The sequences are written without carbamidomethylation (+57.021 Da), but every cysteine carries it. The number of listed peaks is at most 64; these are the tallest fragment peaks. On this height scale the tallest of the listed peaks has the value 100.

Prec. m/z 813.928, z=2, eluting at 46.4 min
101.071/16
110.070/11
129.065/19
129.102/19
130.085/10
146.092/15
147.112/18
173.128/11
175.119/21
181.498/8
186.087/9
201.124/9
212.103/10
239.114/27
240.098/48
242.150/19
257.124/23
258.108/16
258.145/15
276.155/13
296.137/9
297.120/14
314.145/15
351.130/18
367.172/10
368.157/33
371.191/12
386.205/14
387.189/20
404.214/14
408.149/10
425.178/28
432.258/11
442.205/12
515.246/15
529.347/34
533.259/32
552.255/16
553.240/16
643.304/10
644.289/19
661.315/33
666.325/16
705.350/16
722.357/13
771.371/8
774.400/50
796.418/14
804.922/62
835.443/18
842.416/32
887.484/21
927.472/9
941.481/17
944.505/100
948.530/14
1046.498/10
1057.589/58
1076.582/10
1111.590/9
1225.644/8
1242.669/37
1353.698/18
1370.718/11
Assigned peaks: {"101.071": "a1", "129.102": "y1-H2O", "130.085": "y1-NH3", "147.112": "y1", "186.087": "QG internal", "239.114": "b2-H2O", "240.098": "b2-NH3", "242.150": "QL internal", "257.124": "b2", "258.108": "QE internal", "258.145": "y2-H2O", "276.155": "y2", "314.145": "QQG internal", "367.172": "b3-H2O", "368.157": "b3-NH3", "371.191": "LQE internal", "386.205": "y3-H2O", "387.189": "y3-NH3", "404.214": "y3", "425.178": "b4-NH3", "442.205": "b4", "515.246": "y4-H2O", "533.259": "y4", "552.255": "b5-H2O", "553.240": "b5-NH3", "643.304": "y5-H2O", "644.289": "y5-NH3", "661.315": "y5", "666.325": "b6-NH3", "722.357": "b7-H2O", "774.400": "y6", "804.922": "prec-H2O^2+", "835.443": "b8-H2O", "887.484": "y7", "927.472": "y8-NH3", "944.505": "y8", "948.530": "b9-H2O", "1057.589": "y9", "1076.582": "b10-H2O", "1225.644": "y11-NH3", "1242.669": "y11", "1353.698": "y12-NH3", "1370.718": "y12"}
Best hit: QQQGQLGLLQEQEK [99%]
Molecular formula: C68H115N21O25
Backbone bonds with an ion: 12 of 13
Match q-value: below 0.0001
Precursor neutral mass: 1625.841 Da
Order not shown by the fragments: none

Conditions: Sampled organism(s): Toxoplasma gondii ME49. Experimental condition: strain: ME49; extract: in-gel tryptic digest. Enzymatic digestion was performed using trypsin. For these measurements the instrument was Orbitrap Eclipse.